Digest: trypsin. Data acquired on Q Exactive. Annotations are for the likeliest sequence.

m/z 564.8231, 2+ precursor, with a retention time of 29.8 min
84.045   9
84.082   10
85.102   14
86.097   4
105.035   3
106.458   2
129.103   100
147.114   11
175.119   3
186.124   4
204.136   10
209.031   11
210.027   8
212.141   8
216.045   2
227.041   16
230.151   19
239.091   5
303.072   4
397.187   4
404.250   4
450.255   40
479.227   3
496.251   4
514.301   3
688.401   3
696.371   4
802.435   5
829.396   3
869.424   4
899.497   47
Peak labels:
84.082: imm. K-NH3
129.103: y1-H2O
147.114: y1
186.124: y2-H2O
204.136: y2
212.141: b2-H2O
230.151: b2
397.187: int. PNAN
404.250: y4
450.255: y9++
496.251: int. PNANV
514.301: y10++
688.401: y7
899.497: y9
Potential peptides:
#1 TKPNANVTVGK: 99%
Molecular formula: C48H85N15O16
Theoretical neutral mass: 1127.6299 Da
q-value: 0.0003
Observed mass: 1127.632 Da